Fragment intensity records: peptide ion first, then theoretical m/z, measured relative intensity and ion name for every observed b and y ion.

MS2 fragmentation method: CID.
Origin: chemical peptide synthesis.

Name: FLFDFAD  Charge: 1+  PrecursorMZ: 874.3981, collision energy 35
- 261.160: 2 b2
- 352.150: 2 y3
- 408.228: 5 b3
- 467.177: 3 y4
- 523.255: 27 b4
- 614.246: 15 y5
- 670.324: 63 b5
- 727.330: 1 y6
- 741.361: 100 b6

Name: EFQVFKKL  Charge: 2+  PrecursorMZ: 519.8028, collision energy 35
- 260.197: 39 y2
- 277.118: 11 b2
- 381.747: 15 y6++
- 388.292: 41 y3
- 390.208: 3 b6++
- 405.177: 21 b3
- 454.255: 100 b7++
- 455.281: 41 y7++
- 504.245: 15 b4
- 535.360: 50 y4
- 634.429: 49 y5
- 651.314: 12 b5
- 762.487: 29 y6
- 779.409: 6 b6
- 907.504: 18 b7
- 909.556: 2 y7

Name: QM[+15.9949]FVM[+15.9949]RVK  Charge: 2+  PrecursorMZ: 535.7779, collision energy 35
- 246.181: 5 y2
- 276.101: 15 b2
- 398.231: 8 y6++
- 402.282: 18 y3
- 413.191: 12 b6++
- 423.170: 5 b3
- 471.749: 100 y7++
- 522.238: 10 b4
- 549.318: 25 y4
- 648.386: 18 y5
- 669.273: 5 b5
- 795.455: 52 y6
- 825.375: 8 b6
- 924.443: 18 b7
- 942.490: 10 y7

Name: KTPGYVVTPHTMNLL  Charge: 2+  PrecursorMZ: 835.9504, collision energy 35
- 359.229: 2 y3
- 490.269: 2 y4
- 540.795: 2 b10++
- 547.287: 4 b5
- 591.317: 8 y5
- 644.342: 2 y11++
- 646.356: 5 b6
- 656.840: 9 b12++
- 713.861: 30 b13++
- 721.379: 48 y13++
- 728.376: 14 y6
- 745.424: 17 b7
- 770.403: 100 b14++
- 771.903: 35 y14++
- 825.429: 38 y7
- 846.472: 13 b8
- 926.476: 27 y8
- 1025.545: 20 y9
- 1080.584: 10 b10
- 1124.613: 14 y10
- 1181.631: 7 b11
- 1287.677: 4 y11
- 1312.672: 6 b12
- 1344.698: 2 y12
- 1441.751: 25 y13
- 1542.798: 4 y14

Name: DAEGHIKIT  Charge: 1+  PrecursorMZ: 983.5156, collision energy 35
- 474.329: 4 y4
- 510.194: 37 b5
- 611.388: 3 y5
- 623.278: 93 b6
- 668.409: 15 y6
- 751.373: 47 b7
- 797.452: 4 y7
- 864.457: 100 b8
- 868.489: 25 y8

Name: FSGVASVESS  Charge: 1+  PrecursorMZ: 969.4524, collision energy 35
- 322.124: 1 y3
- 421.193: 5 y4
- 462.235: 15 b5
- 508.225: 13 y5
- 549.267: 18 b6
- 579.262: 24 y6
- 648.335: 85 b7
- 678.330: 24 y7
- 735.352: 19 y8
- 777.378: 87 b8
- 822.384: 100 y9
- 864.410: 95 b9

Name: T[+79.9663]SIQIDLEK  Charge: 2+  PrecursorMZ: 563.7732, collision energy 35
- 269.053: 2 b2
- 276.155: 11 y2
- 373.208: 3 y6++
- 382.137: 49 b3
- 389.239: 16 y3
- 429.750: 17 y7++
- 473.266: 1 y8++
- 504.266: 59 y4
- 510.196: 17 b4
- 617.350: 45 y5
- 623.280: 31 b5
- 738.307: 7 b6
- 745.409: 100 y6
- 851.391: 6 b7
- 858.493: 9 y7
- 945.525: 7 y8
- 980.434: 9 b8

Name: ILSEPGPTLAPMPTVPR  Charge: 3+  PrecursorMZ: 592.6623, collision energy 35
- 227.175: 15 b2
- 272.172: 6 y2
- 285.174: 36 y5++
- 314.207: 2 b3
- 350.694: 2 y6++
- 371.240: 3 y3
- 399.221: 100 y7++
- 434.739: 11 y8++
- 443.250: 11 b4
- 472.288: 13 y4
- 491.281: 4 y9++
- 541.805: 1 y10++
- 569.341: 90 y5
- 667.368: 17 y13++
- 694.377: 1 b7
- 700.381: 5 y6
- 775.406: 30 y15++
- 795.425: 2 b8
- 797.434: 30 y7
- 831.948: 2 y16++
- 868.471: 5 y8
- 908.509: 6 b9
- 979.546: 14 b10
- 981.555: 2 y9
- 1076.599: 2 b11
- 1207.639: 3 b12

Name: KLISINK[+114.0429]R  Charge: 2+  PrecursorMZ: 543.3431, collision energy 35
- 175.119: 4 y1
- 242.186: 7 b2
- 335.218: 1 b6++
- 355.270: 10 b3
- 366.212: 2 y5++
- 417.257: 6 y2
- 422.754: 5 y6++
- 442.302: 4 b4
- 456.287: 1 b7++
- 479.296: 18 y7++
- 531.300: 43 y3
- 555.386: 5 b5
- 644.384: 15 y4
- 669.429: 3 b6
- 731.416: 59 y5
- 844.500: 100 y6
- 911.567: 4 b7
- 957.584: 33 y7

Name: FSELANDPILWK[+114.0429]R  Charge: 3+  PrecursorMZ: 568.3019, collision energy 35
- 175.119: 6 y1
- 235.108: 21 b2
- 302.172: 11 y3++
- 358.714: 36 y4++
- 364.150: 19 b3
- 415.256: 2 y5++
- 417.257: 23 y2
- 463.782: 98 y6++
- 477.234: 19 b4
- 521.296: 16 y7++
- 548.271: 11 b5
- 578.317: 13 y8++
- 603.336: 74 y3
- 613.836: 100 y9++
- 662.314: 11 b6
- 670.378: 69 y10++
- 716.420: 69 y4
- 734.899: 97 y11++
- 764.893: 4 b12++
- 777.341: 27 b7
- 778.415: 59 y12++
- 829.504: 5 y5
- 874.394: 12 b8
- 926.557: 11 y6
- 987.478: 24 b9
- 1041.584: 1 y7
- 1100.562: 4 b10
- 1155.627: 1 y8

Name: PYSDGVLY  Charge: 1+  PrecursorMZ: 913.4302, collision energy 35
- 261.123: 3 b2
- 295.165: 5 y2
- 348.155: 17 b3
- 463.182: 91 b4
- 520.204: 11 b5
- 566.282: 1 y5
- 619.272: 99 b6
- 653.314: 7 y6
- 732.356: 100 b7
- 816.377: 2 y7

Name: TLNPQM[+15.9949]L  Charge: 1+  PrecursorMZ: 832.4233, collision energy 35
- 279.137: 4 y2
- 407.196: 4 y3
- 504.249: 100 y4
- 554.293: 6 b5
- 618.292: 49 y5
- 701.329: 23 b6

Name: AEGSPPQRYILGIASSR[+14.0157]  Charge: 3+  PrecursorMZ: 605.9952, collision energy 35
- 189.135: 2 y1
- 201.087: 4 b2
- 258.108: 1 b3
- 276.167: 9 y2
- 302.674: 1 y6++
- 345.140: 8 b4
- 359.216: 8 y7++
- 363.199: 28 y3
- 412.206: 2 b8++
- 415.758: 3 y8++
- 434.236: 45 y4
- 442.193: 1 b5
- 493.738: 13 b9++
- 539.246: 11 b6
- 547.320: 24 y5
- 550.280: 100 b10++
- 575.341: 3 y10++
- 635.333: 49 b12++
- 639.370: 4 y11++
- 667.305: 6 b7
- 687.896: 2 y12++
- 691.875: 58 b13++
- 717.425: 54 y7
- 727.394: 48 b14++
- 736.423: 61 y13++
- 770.910: 23 b15++
- 779.939: 5 y14++
- 808.449: 39 y15++
- 814.426: 6 b16++
- 823.406: 2 b8
- 830.509: 2 y8
- 872.971: 2 y16++
- 986.469: 1 b9
- 1099.553: 6 b10
- 1212.637: 1 b11
- 1269.659: 1 b12